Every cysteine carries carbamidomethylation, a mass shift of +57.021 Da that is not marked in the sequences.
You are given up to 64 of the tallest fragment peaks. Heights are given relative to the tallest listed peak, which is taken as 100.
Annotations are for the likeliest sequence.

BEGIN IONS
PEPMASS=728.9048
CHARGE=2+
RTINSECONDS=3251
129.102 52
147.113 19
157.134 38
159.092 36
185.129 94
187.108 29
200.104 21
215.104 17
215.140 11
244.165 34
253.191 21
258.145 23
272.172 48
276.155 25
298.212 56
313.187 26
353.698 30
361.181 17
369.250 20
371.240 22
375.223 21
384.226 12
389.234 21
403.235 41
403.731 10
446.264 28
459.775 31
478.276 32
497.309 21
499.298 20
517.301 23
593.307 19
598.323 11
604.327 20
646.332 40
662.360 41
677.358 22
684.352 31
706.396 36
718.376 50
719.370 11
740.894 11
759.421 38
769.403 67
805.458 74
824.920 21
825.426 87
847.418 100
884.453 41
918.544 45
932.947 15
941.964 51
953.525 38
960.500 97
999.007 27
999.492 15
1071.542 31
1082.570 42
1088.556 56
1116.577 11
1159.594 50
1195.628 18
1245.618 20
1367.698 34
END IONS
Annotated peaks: 847.42 -> y8, 960.50 -> y9, 185.13 -> b2, 298.21 -> b3, 1088.56 -> y10, 129.10 -> y1-H2O, 718.38 -> y7, 1159.59 -> y11, 157.13 -> a2, 1071.54 -> y10-NH3, 446.26 -> y4, 313.19 -> int(LAQ), 276.16 -> y2, 258.15 -> y2-H2O, 517.30 -> y5, 375.22 -> y3, 497.31 -> b5, 369.25 -> b4, 604.33 -> y6, 147.11 -> y1, 384.23 -> int(ALAQ)
Leading candidate: LALAQIENSAAVQ[Deamidated]K (very strong, 99%)
Chemical formula: C63H109N17O22 | Calculated mass: 1455.7933 Da | Precursor error: +1.2 ppm | Share of listed intensity explained: 40% | Backbone bonds with an ion: 12 of 13 | Observed mass: 1455.795 Da | Stretches of unproven order: L1-A2

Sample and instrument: Sampled organism(s): Homo sapiens. The fragmentation method was HCD.